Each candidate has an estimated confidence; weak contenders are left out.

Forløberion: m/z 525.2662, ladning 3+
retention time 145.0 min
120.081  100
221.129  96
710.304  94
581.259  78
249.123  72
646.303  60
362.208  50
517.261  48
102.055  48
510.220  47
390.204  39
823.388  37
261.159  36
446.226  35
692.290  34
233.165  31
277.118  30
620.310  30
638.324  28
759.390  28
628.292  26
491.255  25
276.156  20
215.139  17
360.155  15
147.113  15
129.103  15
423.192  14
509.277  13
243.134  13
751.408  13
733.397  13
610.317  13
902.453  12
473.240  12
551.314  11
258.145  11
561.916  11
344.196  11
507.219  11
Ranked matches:
1) TFLFEILEASM[Oxidation]EK (high, 99%)
Theoretical neutral mass: 1572.7745 Da; Precursor mass error: +1.4 ppm; Matched intensity: 90%; From protein: Small ribosomal subunit protein bS1m (MRP51, Q02950); Protein positions: 275-287; Order not fixed by the main ion series: T1-F2
Assigned peaks: [(102.055, "E immonium"), (120.081, "F immonium"), (129.103, "y1-H2O+"), (147.113, "y1+"), (215.139, "EI-CO internal"), (221.129, "a2+"), (233.165, "FL-CO internal"), (243.134, "EI internal"), (249.123, "b2+"), (258.145, "y2-H2O+"), (261.159, "FL internal"), (276.156, "y2+"), (277.118, "FE internal"), (344.196, "b3-H2O+"), (362.208, "b3+"), (390.204, "LFE internal"), (423.192, "y3+"), (446.226, "y4-CH4SO+"), (509.277, "b4+"), (510.220, "y4+"), (517.261, "y5-CH4SO+"), (581.259, "y5+"), (620.310, "b5-H2O+"), (638.324, "b5+"), (646.303, "y6-CH4SO+"), (692.290, "y6-H2O+"), (710.304, "y6+"), (733.397, "b6-H2O+"), (751.408, "b6+"), (759.390, "y7-CH4SO+"), (823.388, "y7+")]

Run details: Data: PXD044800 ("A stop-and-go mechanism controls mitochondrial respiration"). Taxon: Saccharomyces cerevisiae. Conditions of this sample: material: mitochondria. The digesting enzyme was trypsin. Instrument for these spectra: Orbitrap Exploris 480.